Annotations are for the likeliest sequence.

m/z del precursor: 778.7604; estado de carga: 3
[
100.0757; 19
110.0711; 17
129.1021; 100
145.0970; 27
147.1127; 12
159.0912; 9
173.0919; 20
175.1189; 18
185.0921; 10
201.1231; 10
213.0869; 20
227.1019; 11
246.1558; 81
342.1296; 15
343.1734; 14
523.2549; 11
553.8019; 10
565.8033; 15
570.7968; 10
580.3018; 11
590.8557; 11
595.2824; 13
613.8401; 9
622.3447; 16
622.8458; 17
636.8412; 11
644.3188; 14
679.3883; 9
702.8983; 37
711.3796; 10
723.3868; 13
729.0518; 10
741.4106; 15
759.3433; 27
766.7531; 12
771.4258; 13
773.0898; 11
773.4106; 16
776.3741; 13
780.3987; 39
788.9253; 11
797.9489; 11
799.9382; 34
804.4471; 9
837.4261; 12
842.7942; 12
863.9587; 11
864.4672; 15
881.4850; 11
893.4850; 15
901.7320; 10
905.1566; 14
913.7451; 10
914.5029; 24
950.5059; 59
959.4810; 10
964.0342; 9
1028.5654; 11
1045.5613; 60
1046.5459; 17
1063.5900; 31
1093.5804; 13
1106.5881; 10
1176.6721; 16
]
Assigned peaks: [(175.1189, "y1"), (246.1558, "y2"), (343.1734, "b3"), (523.2549, "b10²⁺"), (570.7968, "b11-H2O²⁺"), (595.2824, "y5"), (644.3188, "b6"), (759.3433, "b7"), (773.0898, "precursor-NH3³⁺"), (780.3987, "y7"), (893.4850, "y8"), (950.5059, "y9"), (1063.5900, "y10"), (1176.6721, "y11")]
Top hit: RADGMLDKASILLGLGKYADAR, firm
Mods: none
Chemical formula: C101H172N30O31S
Matched intensity: 30%
Bond coverage: 12 of 21
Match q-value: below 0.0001
Protein match: Tetratricopeptide TPR_2 repeat protein (Amuc_1240, B2URI0)
Protein's organism: Akkermansia muciniphila

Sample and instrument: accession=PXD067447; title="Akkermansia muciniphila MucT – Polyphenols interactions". Organism(s): Akkermansia muciniphila ATCC BAA-835. Sample conditions: strain: MucT (ATCC BAA-835); material: cells; medium: basal medium; treatment: vehicle control; time: 21 h. Proteolytic enzyme: trypsin. Fragmentation by HCD; spectra measured on Orbitrap Exploris 480.